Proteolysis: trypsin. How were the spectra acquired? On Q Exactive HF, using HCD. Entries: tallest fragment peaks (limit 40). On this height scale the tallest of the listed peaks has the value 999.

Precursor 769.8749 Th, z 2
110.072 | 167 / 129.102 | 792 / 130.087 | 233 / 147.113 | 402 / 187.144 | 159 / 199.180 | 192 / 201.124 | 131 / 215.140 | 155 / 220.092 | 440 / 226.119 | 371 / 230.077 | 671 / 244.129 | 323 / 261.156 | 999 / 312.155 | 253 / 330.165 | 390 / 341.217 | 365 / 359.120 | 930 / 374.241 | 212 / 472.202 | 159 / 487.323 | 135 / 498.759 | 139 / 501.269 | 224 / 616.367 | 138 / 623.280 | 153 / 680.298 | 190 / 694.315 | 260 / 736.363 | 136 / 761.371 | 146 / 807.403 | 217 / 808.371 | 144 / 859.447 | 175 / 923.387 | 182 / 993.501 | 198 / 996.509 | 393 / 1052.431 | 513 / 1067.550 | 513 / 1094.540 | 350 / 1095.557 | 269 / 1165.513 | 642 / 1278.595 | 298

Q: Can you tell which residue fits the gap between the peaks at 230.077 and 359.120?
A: The difference is 129.043, which corresponds to glutamate (E), residue mass 129.043.

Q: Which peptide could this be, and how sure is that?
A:
#1 NDEIAHQDELINK: 99%

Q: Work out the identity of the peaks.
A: 110.07 [immonium H] | 129.10 [y1-H2O] | 130.09 [y1-NH3] | 147.11 [y1] | 230.08 [b2] | 244.13 [y2-NH3] | 261.16 [y2] | 341.22 [int LIN] | 359.12 [b3] | 374.24 [y3] | 472.20 [b4] | 487.32 [y4] | 498.76 [y8²⁺] | 616.37 [y5] | 680.30 [b6] | 859.45 [y7] | 923.39 [b8] | 996.51 [y8] | 1052.43 [b9] | 1067.55 [y9] | 1165.51 [b10] | 1278.60 [b11]

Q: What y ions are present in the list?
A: y1, y2, y3, y4, y5, y7, y8 and y9.

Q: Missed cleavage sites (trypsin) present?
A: Missed cleavages: none.

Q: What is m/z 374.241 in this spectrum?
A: m/z 374.241 is assigned as y3, that is, the last 3 residues (INK), charge 1+.

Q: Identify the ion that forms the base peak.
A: For m/z 261.156, the assignment is y2: the last 2 residues (NK), charge 1+.